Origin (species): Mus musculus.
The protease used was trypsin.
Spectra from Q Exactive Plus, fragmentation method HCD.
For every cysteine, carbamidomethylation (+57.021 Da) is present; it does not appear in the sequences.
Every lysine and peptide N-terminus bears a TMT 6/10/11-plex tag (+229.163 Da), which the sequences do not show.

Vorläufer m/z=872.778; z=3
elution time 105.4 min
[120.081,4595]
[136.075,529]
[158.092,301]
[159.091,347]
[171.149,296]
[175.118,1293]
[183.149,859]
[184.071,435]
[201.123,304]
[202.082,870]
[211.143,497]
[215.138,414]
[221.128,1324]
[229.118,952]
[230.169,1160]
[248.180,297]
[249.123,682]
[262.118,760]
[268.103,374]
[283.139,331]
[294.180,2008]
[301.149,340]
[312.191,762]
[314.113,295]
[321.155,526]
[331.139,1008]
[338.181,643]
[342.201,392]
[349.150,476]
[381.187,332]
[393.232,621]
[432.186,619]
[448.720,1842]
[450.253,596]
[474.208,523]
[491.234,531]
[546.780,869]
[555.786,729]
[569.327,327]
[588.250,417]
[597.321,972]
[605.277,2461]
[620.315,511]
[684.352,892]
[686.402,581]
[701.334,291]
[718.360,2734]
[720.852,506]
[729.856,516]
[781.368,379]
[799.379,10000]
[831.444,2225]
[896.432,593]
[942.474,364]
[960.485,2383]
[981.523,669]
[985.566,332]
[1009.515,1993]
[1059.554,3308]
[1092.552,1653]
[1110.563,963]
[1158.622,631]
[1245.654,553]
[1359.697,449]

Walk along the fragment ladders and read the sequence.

The precursor appears at m/z 872.778 with charge 3+; its neutral mass is 2615.312 Da.

For the y series, read from the C-terminus and start from water plus a proton (19.018):
y1 175.118: +156.100 = R
y2 338.181: +163.063 = Y
y3 491.234: +153.053 = H(+15.99)
y4 605.277: +114.043 = N
y5 718.360: +113.083 = L/I
y6 831.444: +113.084 = L/I
y7 960.485: +129.041 = E
y8 1059.554: +99.069 = V
y9 1158.622: +99.068 = V
y10 1245.654: +87.032 = S
y11 1359.697: +114.043 = N
Final y -> MH+: 1256.62 = a gap that this step does not resolve

The b series goes from the N-terminus, and its starting value is a proton (1.007):
b1 393.232: +392.225 = Y with the terminal +229.16
b2 450.253: +57.021 = G
b3 597.321: +147.068 = F
b4 684.352: +87.031 = S
b5 799.379: +115.027 = D
b6 896.432: +97.053 = P
b7 1009.515: +113.083 = L/I
b8 1110.563: +101.048 = T

The complement of y 1359.697 lies 147.07 from b 1110.563: F

So the match is YGFSDPLTFNSVVELINH(ox)YR, and its mass works out to 2615.322 Da. The steps do not tell L from I, so the letters chosen there are not shown by the ladders.

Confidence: 90%
Interpreted peaks:
mz,ion
175.118,y1 +R
338.181,y2 +Y
491.234,y3 +H(ox)
605.277,y4 +N
718.360,y5 +I
831.444,y6 +L
960.485,y7 +E
1059.554,y8 +V
1158.622,y9 +V
1245.654,y10 +S
1359.697,y11 +N
393.232,b1 +Y
450.253,b2 +G
597.321,b3 +F
684.352,b4 +S
799.379,b5 +D
896.432,b6 +P
1009.515,b7 +L
1110.563,b8 +T
158.092,y1-17
321.155,y2-17
474.208,y3-17
588.250,y4-17
701.334,y5-17
942.474,y7-18
781.368,b5-18
1092.552,b8-18
569.327,a3
981.523,a7
183.149,int. PL-28
184.071,int. NS-18
201.123,int. VE-28
202.082,int. NS
211.143,int. PL
215.138,int. LT
221.128,int. TF-28
229.118,int. VE
249.123,int. TF
262.118,int. FN
268.103,int. NH(ox)
283.139,int. NSV-18
294.180,int. PLT-18
301.149,int. NSV
312.191,int. PLT
331.139,int. FNS-18
342.201,int. VEL
349.150,int. FNS
381.187,int. INH(ox)
120.081,immonium F
136.075,immonium Y
230.169,intact tag